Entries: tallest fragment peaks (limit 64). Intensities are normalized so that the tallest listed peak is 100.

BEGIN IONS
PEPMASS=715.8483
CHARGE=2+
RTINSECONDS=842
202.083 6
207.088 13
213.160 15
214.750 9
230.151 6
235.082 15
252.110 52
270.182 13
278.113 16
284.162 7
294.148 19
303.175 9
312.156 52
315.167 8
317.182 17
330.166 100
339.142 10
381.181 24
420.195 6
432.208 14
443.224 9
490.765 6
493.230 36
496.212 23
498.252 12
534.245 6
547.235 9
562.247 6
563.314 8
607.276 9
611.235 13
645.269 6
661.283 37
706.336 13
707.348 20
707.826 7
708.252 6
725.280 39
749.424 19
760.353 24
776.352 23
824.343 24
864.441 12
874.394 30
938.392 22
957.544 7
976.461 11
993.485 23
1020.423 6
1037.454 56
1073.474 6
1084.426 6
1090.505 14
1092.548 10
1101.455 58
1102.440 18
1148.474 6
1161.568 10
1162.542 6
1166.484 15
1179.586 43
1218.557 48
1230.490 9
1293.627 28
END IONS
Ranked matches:
* HNSVEDSVTK(lac)SR	75%
* none of these	25%
Ions assigned: 252.110 [b2], 1179.586 [y10], 1293.627 [y11], 993.485 [y8], 749.424 [y6], 235.082 [b2-NH3], 864.441 [y7], 976.461 [y8-NH3], 1161.568 [y10-H2O], 339.142 [b3], 1092.548 [y9], 563.314 [y4], 420.195 [b4-H2O]

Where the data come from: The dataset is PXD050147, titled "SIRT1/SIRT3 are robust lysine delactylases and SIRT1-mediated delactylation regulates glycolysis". Species sampled: Homo sapiens. HepG2 cell lysates were digested in solution with trypsin. Peptides were enriched with pan anti-Kla or pan anti-Kac antibody beads in NETN buffer, eluted with 0.1% TFA, and analysed label-free on a Q Exactive HF. Conditions of this sample: strain: HepG2; material: cells; health: hepatoblastoma; genotype: SIRT1 knockout; extract: lysine lactylation peptide enrichment (pan anti-Kla). Proteins were proteolysed with trypsin. Instrument and fragmentation method: Q Exactive HF, HCD.